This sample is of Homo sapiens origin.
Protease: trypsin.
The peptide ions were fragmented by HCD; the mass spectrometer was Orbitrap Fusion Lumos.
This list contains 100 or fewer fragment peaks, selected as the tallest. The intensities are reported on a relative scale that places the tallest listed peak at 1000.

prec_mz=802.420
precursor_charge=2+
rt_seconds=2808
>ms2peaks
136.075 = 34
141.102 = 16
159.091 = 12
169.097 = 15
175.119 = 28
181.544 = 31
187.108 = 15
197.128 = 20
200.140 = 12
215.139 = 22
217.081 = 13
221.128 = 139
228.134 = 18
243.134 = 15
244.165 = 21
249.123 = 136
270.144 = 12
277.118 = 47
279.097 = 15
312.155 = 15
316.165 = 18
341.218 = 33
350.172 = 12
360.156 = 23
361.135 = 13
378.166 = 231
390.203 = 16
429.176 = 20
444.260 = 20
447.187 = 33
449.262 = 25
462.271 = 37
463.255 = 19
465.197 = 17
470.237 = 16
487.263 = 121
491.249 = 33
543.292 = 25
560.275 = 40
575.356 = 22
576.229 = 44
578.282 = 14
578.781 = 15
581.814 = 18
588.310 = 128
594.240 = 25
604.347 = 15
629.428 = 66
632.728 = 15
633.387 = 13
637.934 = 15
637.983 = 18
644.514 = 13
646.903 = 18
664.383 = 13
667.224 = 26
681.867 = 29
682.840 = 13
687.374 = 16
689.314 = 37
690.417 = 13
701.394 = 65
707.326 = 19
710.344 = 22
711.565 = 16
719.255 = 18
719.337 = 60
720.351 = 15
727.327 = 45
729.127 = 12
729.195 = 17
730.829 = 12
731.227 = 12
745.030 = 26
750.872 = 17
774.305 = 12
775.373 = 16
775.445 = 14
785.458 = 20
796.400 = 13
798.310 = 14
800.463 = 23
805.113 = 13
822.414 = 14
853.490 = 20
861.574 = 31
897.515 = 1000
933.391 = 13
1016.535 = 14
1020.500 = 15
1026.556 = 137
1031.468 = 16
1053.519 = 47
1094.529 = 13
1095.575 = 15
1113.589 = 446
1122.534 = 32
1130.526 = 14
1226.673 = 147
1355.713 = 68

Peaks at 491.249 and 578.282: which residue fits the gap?
Here the gap is 87.033, a match for serine (S) with its residue mass of 87.032.

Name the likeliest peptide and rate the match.
TFEISEPVITPSQR (prob. 0.99)

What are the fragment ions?
y(8) (897.515), y(10) (1113.589), b(3) (378.166), y(11) (1226.673), a(2) (221.128), y(9) (1026.556), b(2) (249.123), y(5) (588.310), y(4) (487.263), y(12) (1355.713), y(6) (701.394), internal-FE (277.118), b(5)-H2O (560.275), b(6)-H2O (689.314), b(4) (491.249), y(1) (175.119), y(8)(2+) (449.262), y(7) (800.463), b(3)-H2O (360.156), internal-IT (215.139), internal-PV (197.128), a(4) (463.255), b(6) (707.326), y(4)-NH3 (470.237), internal-FEI (390.203), y(10)-H2O (1095.575), internal-EI (243.134), b(9) (1016.535), b(5) (578.282), internal-SE (217.081), a(3) (350.172)

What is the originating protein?
Non-structural maintenance of chromosomes element 4 homolog A (NSMCE4A, Q9NXX6), residues 366 to 379.

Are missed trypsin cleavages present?
No missed sites.

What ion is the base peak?
Assignment for m/z 897.515: y(8), i.e. the last 8 residues (PVITPSQR), charge 1+.